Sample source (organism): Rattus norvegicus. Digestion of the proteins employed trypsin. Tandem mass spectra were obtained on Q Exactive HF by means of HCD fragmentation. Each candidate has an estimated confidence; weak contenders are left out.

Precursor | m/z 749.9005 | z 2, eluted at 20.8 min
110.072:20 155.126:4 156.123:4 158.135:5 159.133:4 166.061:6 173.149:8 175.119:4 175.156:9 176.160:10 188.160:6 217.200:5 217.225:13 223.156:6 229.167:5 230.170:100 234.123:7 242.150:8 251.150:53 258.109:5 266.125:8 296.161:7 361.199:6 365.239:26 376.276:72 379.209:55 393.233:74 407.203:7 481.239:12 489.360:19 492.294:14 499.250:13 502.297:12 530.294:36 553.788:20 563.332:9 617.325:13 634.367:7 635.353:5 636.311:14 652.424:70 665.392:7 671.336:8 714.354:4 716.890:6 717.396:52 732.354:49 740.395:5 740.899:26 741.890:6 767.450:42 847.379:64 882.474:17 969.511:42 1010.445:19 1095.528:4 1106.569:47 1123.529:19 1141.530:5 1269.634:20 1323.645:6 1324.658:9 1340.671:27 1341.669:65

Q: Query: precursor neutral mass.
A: Computed: 1497.786 Da. Method: (m/z − 1.00728) × 2.

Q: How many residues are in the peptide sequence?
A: 8 residues.

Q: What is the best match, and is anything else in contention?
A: (+229.16)-YHSDDYIK(+229.16)
Chance of being right: 99%

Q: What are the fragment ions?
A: 110.072 -> imm. H; 230.170 -> intact tag; 365.239 -> a1+; 376.276 -> y1+; 393.233 -> b1+; 489.360 -> y2+; 502.297 -> a2+; 530.294 -> b2+; 553.788 -> y7++; 617.325 -> b3+; 652.424 -> y3+; 732.354 -> b4+; 740.899 -> parent-H2O++; 767.450 -> y4+; 847.379 -> b5+; 882.474 -> y5+; 969.511 -> y6+; 1010.445 -> b6+; 1095.528 -> a7+; 1106.569 -> y7+; 1123.529 -> b7+